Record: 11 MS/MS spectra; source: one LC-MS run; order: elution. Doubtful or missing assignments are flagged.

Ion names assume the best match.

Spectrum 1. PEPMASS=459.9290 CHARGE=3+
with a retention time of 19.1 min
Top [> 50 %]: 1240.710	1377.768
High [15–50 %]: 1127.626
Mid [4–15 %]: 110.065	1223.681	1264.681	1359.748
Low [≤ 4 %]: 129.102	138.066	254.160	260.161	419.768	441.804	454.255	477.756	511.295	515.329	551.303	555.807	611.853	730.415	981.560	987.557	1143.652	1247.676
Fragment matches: 260.16 y(2) +QL, 515.33 y(4) +VR, 730.42 y(6) +SQ, 987.56 y(8) +KE, 1143.65 y(9) +R, 1240.71 y(10) +P, 1223.68 y(10)-NH3, 611.85 y(10)-H2O++, 551.30 b(9)-NH3++, 454.26 prec-NH3+++, 1377.77 prec, 254.16 int PR, 511.30 int PRKE
Best candidate: HPRKESQVRQL
Assignment confidence: 99%
Protein match: C-Jun-amino-terminal kinase-interacting protein 4 (SPAG9, O60271) | Location: 1085-1095 | Precursor neutral mass: 1376.765 Da

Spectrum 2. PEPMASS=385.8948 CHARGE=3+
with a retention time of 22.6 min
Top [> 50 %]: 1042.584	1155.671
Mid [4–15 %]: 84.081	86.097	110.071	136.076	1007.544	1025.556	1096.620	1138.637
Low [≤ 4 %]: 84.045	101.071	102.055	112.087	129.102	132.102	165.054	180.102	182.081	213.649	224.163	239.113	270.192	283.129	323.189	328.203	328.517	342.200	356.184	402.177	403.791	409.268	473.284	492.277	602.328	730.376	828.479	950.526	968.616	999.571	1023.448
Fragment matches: none made
Best candidate: no confident match
Precursor neutral mass: 1154.663 Da

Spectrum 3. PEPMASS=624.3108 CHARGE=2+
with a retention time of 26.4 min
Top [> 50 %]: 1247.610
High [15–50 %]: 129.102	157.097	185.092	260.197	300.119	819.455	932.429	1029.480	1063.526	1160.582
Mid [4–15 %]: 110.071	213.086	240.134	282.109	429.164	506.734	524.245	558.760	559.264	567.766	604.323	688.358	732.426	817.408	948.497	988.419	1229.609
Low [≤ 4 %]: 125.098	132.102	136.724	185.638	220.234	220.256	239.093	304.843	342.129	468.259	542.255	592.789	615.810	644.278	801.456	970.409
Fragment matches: 132.10 y(1) +L, 260.20 y(2) +K, 604.32 y(5) +TNE, 732.43 y(6) +K, 819.46 y(7) +S, 948.50 y(8) +E, 1063.53 y(9) +D, 1160.58 y(10) +P, 185.09 b(2) +SP, 300.12 b(3) +D, 429.16 b(4) +E, 988.42 b(9), 558.76 b(10)++ +K, 801.46 y(7)-H2O, 282.11 b(3)-H2O, 970.41 b(9)-H2O, 157.10 a(2), 1247.61 prec, 213.09 int PD, 342.13 int PDE
Best candidate: SPDESKTNEKL
Assignment confidence: 99%
Protein match: Sister chromatid cohesion protein PDS5 homolog A (PDS5A, Q29RF7) | Location: 1065-1075 | Precursor neutral mass: 1246.607 Da

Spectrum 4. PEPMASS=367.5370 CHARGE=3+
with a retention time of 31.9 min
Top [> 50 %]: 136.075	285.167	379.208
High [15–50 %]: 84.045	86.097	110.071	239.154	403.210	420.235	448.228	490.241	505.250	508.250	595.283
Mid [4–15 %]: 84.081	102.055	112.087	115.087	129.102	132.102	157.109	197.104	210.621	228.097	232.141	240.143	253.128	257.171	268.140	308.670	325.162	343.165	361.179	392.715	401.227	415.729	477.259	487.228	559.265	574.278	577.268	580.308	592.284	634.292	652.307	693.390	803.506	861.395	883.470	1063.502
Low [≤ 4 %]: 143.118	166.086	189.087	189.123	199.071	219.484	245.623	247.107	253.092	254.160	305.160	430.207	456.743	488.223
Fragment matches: 132.10 y(1) +L, 189.12 y(2) +G, 308.67 b(5)++, 392.72 b(7)++ +PA, 456.74 b(8)++ +Q, 448.23 b(8)-NH3++, 84.05 Q-NH3 immonium, 86.10 L/I immonium, 110.07 H immonium, 112.09 R-NH3 immonium
Best candidate: HPRQPPAQGL
Assignment confidence: 90%
Protein match: Reduced folate transporter (SLC19A1, P41440) | Location: 463-472 | Precursor neutral mass: 1099.589 Da
Likely interfering peptide: RQYGSEGRF, charge 3, m/z 367.18; its peaks: 166.09 y(1), 285.17 b(2), 379.21 y(3), 505.25 b(4), 508.25 y(4), 592.28 b(5), 595.28 y(5), 652.31 y(6)

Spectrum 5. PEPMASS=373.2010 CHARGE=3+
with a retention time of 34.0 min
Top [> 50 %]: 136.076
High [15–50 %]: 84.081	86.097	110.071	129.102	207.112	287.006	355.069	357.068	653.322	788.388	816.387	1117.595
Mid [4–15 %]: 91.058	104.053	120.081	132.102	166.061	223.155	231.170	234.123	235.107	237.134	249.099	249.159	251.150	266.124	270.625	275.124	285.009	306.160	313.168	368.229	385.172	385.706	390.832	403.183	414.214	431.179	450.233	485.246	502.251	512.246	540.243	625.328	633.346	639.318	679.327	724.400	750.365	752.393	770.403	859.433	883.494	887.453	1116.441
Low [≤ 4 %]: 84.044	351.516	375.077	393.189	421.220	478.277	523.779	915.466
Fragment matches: 132.10 y(1) +L, 231.17 y(2) +V, 368.23 y(3) +H, 633.35 y(5) +HQ, 770.40 y(6) +H, 385.71 y(6)++, 883.49 y(7) +I, 523.78 y(8)++ +Y, 235.11 b(2) +AY, 485.25 b(4) +IH, 750.37 b(6) +HQ, 478.28 y(4)-H2O, 234.12 b(4)-H2O++, 207.11 a(2), 1117.60 prec, 403.18 int HHQ, 414.21 int YIH, 502.25 int HQHV, 540.24 int HHQH, 84.04 Q-NH3 immonium, 86.10 L/I immonium, 110.07 H immonium, 136.08 Y immonium
Best candidate: AYIHHQHVL
Assignment confidence: 99%
Protein match: Cyclin-dependent kinase 15 (CDK15, Q96Q40) | Location: 213-221 | Precursor neutral mass: 1116.581 Da

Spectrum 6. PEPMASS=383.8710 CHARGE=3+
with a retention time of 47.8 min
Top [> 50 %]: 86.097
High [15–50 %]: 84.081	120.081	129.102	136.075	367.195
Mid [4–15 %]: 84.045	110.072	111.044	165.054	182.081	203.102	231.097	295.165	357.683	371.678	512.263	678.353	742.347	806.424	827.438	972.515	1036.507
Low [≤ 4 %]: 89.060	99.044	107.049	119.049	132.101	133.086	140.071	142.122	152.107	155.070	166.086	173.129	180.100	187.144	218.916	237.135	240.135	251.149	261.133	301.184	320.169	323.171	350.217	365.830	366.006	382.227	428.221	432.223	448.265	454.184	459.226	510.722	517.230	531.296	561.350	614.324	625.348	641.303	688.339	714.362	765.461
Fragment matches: 182.08 y(1) +Y, 295.17 y(2) +I, 432.22 y(3) +H, 531.30 y(4) +V, 806.42 y(6) +KM[+15.9949], 1036.51 y(8) +TE, 428.22 b(7)++, 614.32 y(5)-CH4SO, 459.23 y(7)-H2O++, 972.52 y(8)-CH4SO, 187.14 a(2), 203.10 int TE-CO, 231.10 int TE, 237.14 int VH, 251.15 int HI, 350.22 int VHI, 512.26 int KM[+15.9949]VH, 84.05 E-H2O immonium, 84.08 K-NH3 immonium, 86.10 L/I immonium, 110.07 H immonium, 136.08 Y immonium
Best candidate: LTEKM[+15.9949]VHIY
Assignment confidence: 99%
Protein match: E3 ubiquitin-protein ligase RFWD3 (RFWD3, Q6PCD5) | Location: 763-771 | Precursor neutral mass: 1148.591 Da

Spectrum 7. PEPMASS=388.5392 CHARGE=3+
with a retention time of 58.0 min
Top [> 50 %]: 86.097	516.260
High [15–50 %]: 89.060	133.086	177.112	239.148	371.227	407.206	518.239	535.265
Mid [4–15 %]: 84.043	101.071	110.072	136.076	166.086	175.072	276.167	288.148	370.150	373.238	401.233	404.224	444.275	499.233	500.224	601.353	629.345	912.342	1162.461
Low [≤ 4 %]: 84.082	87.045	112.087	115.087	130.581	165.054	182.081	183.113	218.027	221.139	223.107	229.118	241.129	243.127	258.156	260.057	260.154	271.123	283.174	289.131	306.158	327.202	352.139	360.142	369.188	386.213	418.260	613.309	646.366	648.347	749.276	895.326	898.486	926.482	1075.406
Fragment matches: 306.16 y(2) +RM, 407.21 y(3) +T, 535.27 y(4) +Q, 648.35 y(5) +I, 288.15 b(2) +RM, 401.23 b(3) +I, 516.26 b(4) +D, 629.35 b(5) +I, 289.13 y(2)-NH3, 518.24 y(4)-NH3, 271.12 b(2)-NH3, 499.23 b(4)-NH3, 260.15 a(2), 373.24 a(3), 601.35 a(5), 229.12 int ID, 258.16 int TR, 386.21 int QTR, 84.04 Q-NH3 immonium, 86.10 L/I immonium, 101.07 Q immonium, 112.09 R-NH3 immonium
Best candidate: RMIDIQTRM
Assignment confidence: 99%
Protein match: 18S rRNA (guanine-N(7))-methyltransferase (BUD23, O43709) | Location: 31-39 | Precursor neutral mass: 1162.596 Da

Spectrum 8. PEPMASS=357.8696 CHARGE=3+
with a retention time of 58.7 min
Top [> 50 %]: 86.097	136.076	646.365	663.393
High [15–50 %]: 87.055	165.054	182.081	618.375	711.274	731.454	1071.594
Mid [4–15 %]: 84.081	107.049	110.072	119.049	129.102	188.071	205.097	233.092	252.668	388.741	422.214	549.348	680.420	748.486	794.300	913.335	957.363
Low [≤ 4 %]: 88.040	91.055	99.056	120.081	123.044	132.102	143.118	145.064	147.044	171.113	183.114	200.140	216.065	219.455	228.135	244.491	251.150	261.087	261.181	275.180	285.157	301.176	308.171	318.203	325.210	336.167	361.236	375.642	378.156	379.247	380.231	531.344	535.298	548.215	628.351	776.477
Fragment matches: 182.08 y(1) +Y, 379.25 b(3) +KLH, 549.35 b(5) +GL, 275.18 b(5)++, 663.39 b(6) +N, 776.48 b(7) +I, 388.74 b(7)++, 361.24 b(3)-H2O, 531.34 b(5)-H2O, 646.37 b(6)-NH3, 380.23 b(7)-NH3++, 748.49 a(7), 1071.59 prec, 143.12 int GL-CO, 171.11 int GL, 200.14 int LN-CO, 228.14 int LN, 251.15 int LH, 285.16 int GLN, 308.17 int LHG, 422.21 int HGLN, 84.08 K-NH3 immonium, 86.10 L/I immonium, 87.06 N immonium, 110.07 H immonium, 136.08 Y immonium
Best candidate: KLHGLNINY
Assignment confidence: 99%
Protein match: Splicing factor 3A subunit 3 (SF3A3, Q12874) | Location: 398-406 | Precursor neutral mass: 1070.587 Da

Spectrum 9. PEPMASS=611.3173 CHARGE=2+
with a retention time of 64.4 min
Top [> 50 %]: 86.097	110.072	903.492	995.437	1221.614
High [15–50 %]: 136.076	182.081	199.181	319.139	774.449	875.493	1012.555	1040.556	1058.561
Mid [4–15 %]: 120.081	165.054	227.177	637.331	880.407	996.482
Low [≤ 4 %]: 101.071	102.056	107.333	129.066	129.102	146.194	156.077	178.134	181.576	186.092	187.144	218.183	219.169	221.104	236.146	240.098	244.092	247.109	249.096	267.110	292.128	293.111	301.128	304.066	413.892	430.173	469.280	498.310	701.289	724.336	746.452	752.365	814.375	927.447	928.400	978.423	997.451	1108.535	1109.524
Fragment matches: 182.08 y(1) +Y, 319.14 y(2) +H, 724.34 y(5) +LYE, 1108.54 y(8) +LDR, 227.18 b(2) +LL, 498.31 b(4) +DR, 774.45 b(6) +LY, 903.49 b(7) +E, 1040.56 b(8) +H, 301.13 y(2)-H2O, 430.17 y(3)-H2O, 978.42 y(7)-NH3, 199.18 a(2), 746.45 a(6), 875.49 a(7), 1012.56 a(8), 249.10 int EH-H2O, 267.11 int EH, 293.11 int YE, 86.10 L/I immonium, 102.06 E immonium, 110.07 H immonium, 136.08 Y immonium
Best candidate: LLDRLYEHY
Assignment confidence: 99%
Protein match: Probable helicase with zinc finger domain (HELZ, P42694) | Location: 844-852 | Precursor neutral mass: 1220.620 Da

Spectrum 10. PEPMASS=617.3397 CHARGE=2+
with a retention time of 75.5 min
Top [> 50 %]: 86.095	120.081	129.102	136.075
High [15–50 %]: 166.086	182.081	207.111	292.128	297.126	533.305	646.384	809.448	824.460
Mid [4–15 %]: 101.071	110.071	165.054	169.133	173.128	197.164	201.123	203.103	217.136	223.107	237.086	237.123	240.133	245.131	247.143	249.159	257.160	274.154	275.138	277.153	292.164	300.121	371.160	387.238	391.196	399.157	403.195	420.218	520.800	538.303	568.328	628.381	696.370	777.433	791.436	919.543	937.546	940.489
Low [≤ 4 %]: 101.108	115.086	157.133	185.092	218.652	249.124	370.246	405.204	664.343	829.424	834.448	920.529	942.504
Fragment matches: 166.09 y(1) +F, 297.13 y(2) +M, 538.30 y(4) +KI, 829.42 y(6) +YQ, 942.50 y(7) +L, 292.16 b(2) +KY, 696.37 b(5) +LYQ, 824.46 b(6) +K, 937.55 b(7) +I, 274.15 b(2)-H2O, 275.14 b(2)-NH3, 387.24 b(3)-H2O, 919.54 b(7)-H2O, 920.53 b(7)-NH3, 101.11 a(1), 217.14 int IM-CO, 245.13 int IM, 249.16 int YL-CO, 257.16 int QK, 277.15 int YL, 292.13 int YQ, 370.25 int QKI, 533.31 int LYQK, 86.10 L/I immonium, 101.07 Q immonium, 120.08 F immonium, 136.08 Y immonium
Best candidate: KYLYQKIMF
Assignment confidence: 99%
Protein match: Pescadillo homolog (PES1, O00541) | Location: 545-553 | Precursor neutral mass: 1232.665 Da

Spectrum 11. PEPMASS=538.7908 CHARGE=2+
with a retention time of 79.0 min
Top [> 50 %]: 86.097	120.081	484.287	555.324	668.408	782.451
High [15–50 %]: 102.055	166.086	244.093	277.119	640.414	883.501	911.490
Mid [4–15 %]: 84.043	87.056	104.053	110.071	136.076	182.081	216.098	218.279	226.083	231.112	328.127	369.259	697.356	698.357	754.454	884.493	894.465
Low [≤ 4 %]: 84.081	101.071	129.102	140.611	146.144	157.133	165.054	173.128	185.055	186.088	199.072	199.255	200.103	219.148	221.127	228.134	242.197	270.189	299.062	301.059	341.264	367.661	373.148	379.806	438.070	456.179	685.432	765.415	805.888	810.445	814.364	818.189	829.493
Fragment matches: 166.09 y(1) +F, 270.19 b(2) +RI, 369.26 b(3) +V, 484.29 b(4) +D, 555.32 b(5) +A, 668.41 b(6) +L, 782.45 b(7) +N, 911.49 b(8) +E, 277.12 y(2)-H2O, 894.47 b(8)-NH3, 242.20 a(2), 341.26 a(3), 640.41 a(6), 754.45 a(7), 883.50 a(8), 216.10 int NE-CO, 226.08 int NE-H2O, 228.13 int LN, 244.09 int NE, 84.04 E-H2O immonium, 86.10 L/I immonium, 87.06 N immonium, 102.06 E immonium, 120.08 F immonium
Best candidate: RIVDALNEF
Assignment confidence: 99%
Protein match: Folliculin-interacting protein 1 (FNIP1, Q8TF40) | Location: 392-400 | Precursor neutral mass: 1075.567 Da

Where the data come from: Sample organism: Homo sapiens. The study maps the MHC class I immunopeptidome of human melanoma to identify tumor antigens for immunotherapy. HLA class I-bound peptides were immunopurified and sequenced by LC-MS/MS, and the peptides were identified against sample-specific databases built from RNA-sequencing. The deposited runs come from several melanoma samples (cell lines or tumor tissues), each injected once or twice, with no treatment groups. Note that the peptides were measured with no protease digestion. The instrument in this experiment was orbitrap.